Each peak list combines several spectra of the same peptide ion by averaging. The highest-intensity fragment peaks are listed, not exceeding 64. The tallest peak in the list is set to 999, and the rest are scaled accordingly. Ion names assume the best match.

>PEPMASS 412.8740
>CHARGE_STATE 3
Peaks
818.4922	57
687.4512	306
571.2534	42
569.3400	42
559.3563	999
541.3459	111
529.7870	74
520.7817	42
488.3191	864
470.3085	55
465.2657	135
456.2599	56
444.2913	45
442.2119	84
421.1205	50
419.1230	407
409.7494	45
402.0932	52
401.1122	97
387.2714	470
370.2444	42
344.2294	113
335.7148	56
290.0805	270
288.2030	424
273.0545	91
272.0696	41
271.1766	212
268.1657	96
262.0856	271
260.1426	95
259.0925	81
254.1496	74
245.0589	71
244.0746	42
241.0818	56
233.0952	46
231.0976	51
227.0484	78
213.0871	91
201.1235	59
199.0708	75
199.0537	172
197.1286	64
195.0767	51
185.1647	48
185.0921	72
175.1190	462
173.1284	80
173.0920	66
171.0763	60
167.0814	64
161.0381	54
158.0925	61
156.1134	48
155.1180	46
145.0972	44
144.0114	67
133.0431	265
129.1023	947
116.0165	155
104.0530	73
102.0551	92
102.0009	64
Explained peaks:
175.1190	y1 +R
288.2030	y2 +I
387.2714	y3 +V
488.3191	y4 +T
559.3563	y5 +A
687.4512	y6 +K
344.2294	y6^2
818.4922	y7 +M
409.7494	y7^2
290.0805	b2 +C[+57.0215]E
419.1230	b3 +E
158.0925	y1-17
271.1766	y2-17
370.2444	y3-17
470.3085	y4-18
541.3459	y5-18
335.7148	y6-17^2
465.2657	y8-18^2
529.7870	y9-18^2
272.0696	b2-18
401.1122	b3-18
133.0431	a1
262.0856	a2
145.0972	internal-AT-28
173.0920	internal-AT
173.1284	internal-TV-28
201.1235	internal-TV
231.0976	internal-EE-28
241.0818	internal-EE-18
259.0925	internal-EE
260.1426	internal-MK
102.0551	Imm-E
104.0530	Imm-M
Possible sequences:
1. C[+57.0215]EEMKATVIR [high]
Modified residues: carbamidomethylation on C1; Elemental formula: C50H89N15O17S2; Theoretical neutral mass: 1235.6002 Da; Intensity explained: 69%; Stretches of unproven order: C1-E2

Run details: The biological material was derived from Homo sapiens. Fragment ions were generated by HCD.